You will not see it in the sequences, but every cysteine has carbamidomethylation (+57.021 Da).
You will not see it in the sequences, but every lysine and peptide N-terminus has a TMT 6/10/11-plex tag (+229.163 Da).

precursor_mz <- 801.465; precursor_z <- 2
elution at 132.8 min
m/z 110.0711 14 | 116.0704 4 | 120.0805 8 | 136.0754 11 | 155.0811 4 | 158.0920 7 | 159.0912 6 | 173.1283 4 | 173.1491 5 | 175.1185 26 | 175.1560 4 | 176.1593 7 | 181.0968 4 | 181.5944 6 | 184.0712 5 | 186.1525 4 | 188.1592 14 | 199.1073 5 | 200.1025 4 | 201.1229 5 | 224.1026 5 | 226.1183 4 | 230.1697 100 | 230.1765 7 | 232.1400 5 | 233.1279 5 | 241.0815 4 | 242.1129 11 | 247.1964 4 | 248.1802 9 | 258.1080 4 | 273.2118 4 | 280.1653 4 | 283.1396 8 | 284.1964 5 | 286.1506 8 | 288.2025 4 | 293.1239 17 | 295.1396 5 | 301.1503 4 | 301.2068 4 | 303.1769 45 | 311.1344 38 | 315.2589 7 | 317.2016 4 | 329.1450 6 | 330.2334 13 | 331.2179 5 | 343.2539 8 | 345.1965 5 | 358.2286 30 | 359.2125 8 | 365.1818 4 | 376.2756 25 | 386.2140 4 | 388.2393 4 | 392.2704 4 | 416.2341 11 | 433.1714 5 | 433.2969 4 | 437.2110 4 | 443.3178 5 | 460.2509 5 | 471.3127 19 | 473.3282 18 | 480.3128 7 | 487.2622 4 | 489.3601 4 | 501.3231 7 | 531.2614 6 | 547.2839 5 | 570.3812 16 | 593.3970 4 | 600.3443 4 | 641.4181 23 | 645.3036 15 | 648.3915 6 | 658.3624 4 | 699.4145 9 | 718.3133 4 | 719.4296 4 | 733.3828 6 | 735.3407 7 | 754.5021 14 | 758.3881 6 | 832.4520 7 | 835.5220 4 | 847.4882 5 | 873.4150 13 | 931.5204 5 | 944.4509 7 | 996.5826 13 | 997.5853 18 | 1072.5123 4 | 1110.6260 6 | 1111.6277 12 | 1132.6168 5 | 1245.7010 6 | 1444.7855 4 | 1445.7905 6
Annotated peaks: 175.1185 y1 +R; 303.1769 y2 +Q; 735.3407 y6; 358.2286 b1 +Q; 471.3127 b2 +L; 570.3812 b3 +V; 641.4181 b4 +A; 754.5021 b5 +L; 158.0920 y1-NH3; 286.1506 y2-NH3; 718.3133 y6-NH3; 330.2334 a1; 443.3178 a2; 284.1964 internal LVA; 433.1714 internal PYGD; 136.0754 imm. Y; 230.1697 tag ion
Assignment: QLVALIPYGDQR - almost certain
Chemical formula: C70[13C]4H121N18[15N]O20; Bonds covered: 8 of 11; Neutral mass: 1600.915 Da

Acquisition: Sample source (organism): Sus scrofa domesticus. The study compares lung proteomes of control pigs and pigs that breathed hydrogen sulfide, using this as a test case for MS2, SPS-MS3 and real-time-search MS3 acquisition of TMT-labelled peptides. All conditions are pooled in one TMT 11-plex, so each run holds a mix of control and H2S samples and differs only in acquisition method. Conditions of this sample: material: lung tissue; tmt mix: control and hydrogen sulfide inhalation lung samples; fraction: fraction 4. Cleaved with trypsin. Mass spectrometer Orbitrap Fusion Lumos, fragmentation HCD.